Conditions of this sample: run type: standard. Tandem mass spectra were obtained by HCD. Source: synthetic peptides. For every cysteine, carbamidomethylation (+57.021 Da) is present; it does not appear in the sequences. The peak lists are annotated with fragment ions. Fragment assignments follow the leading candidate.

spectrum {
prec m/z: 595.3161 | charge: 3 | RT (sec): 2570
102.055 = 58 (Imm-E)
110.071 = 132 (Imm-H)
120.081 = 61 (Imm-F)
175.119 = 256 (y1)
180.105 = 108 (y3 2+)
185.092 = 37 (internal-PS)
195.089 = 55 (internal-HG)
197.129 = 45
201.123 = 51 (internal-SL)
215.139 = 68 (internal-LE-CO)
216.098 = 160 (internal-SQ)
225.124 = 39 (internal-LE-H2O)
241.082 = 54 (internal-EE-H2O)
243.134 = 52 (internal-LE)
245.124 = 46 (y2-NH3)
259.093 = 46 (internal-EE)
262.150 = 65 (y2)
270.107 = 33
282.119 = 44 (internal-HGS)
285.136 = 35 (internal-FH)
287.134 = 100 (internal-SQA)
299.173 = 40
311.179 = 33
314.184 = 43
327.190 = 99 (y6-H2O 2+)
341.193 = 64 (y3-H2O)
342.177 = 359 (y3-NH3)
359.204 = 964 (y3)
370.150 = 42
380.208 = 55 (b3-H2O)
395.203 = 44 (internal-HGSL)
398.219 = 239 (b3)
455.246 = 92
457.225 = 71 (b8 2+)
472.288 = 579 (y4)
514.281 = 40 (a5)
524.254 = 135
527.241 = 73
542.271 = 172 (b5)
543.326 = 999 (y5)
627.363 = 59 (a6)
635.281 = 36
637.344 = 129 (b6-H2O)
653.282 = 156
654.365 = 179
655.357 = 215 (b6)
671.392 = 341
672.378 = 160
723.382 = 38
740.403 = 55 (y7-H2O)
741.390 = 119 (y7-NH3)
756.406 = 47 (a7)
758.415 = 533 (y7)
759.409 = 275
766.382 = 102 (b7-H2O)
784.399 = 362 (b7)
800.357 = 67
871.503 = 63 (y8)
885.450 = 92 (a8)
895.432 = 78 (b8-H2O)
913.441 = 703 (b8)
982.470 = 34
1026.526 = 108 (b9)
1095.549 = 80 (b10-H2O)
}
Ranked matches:
1) LFHGSLEELSQALPSR [99%]
Modifications: none
Elemental formula: C79H126N22O25
Mass error: +0.0 ppm
Matched intensity: 81%
Bond coverage: 11 of 15
Residues whose order the peaks leave open: L1-H3, G4-S5, S10-Q11